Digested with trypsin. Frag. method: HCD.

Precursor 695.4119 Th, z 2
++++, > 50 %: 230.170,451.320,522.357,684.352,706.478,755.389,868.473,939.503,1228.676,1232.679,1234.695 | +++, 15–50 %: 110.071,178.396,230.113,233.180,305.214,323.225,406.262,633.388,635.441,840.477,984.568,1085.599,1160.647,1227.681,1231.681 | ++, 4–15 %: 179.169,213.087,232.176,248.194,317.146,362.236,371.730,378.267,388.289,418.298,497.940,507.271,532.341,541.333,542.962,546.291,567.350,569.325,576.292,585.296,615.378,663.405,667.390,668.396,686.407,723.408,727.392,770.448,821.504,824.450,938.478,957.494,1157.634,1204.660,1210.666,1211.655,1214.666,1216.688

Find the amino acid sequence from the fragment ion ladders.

The precursor ion (m/z 695.4119, charge 2+) has a neutral mass of 1388.809 Da.

Beginning at water plus a proton (19.018), read the y ions from the C-terminus:
y1 451.320: +432.302 = K(+304.21)
y2 522.357: +71.037 = A
y3 635.441: +113.084 = L/I
y4 706.478: +71.037 = A
y5 821.504: +115.026 = D
y6 984.568: +163.064 = Y
Gap between the last y ion and the whole peptide (MH+): 405.25 = T with the terminal +304.21

b series, N-terminal end first, starting from the mass of a proton (1.007):
b1 406.262: +405.255 = T with the terminal +304.21
b2 569.325: +163.063 = Y
b3 684.352: +115.027 = D
b4 755.389: +71.037 = A
b5 868.473: +113.084 = L/I
b6 939.503: +71.030 = A
Gap between the last b ion and the whole peptide (MH+, less water): 432.30 = K(+304.21)

Calculated mass 1388.816 Da; matched peptide (tmtpro)-TYDAIAK(tmtpro). Caveat: nothing in these steps tells L from I.

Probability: 99%
Identified fragments: y1 451.320 | b3 684.352 | b5 868.473 | b4 755.389 | y2 522.357 | y4 706.478 | b6 939.503 | intact tag 305.214 | b1 406.262 | y3 635.441 | y6 984.568 | a5 840.477 | y5 821.504 | b2 569.325 | a1 378.267 | a4 727.392 | precursor-H2O++ 686.407 | a2 541.333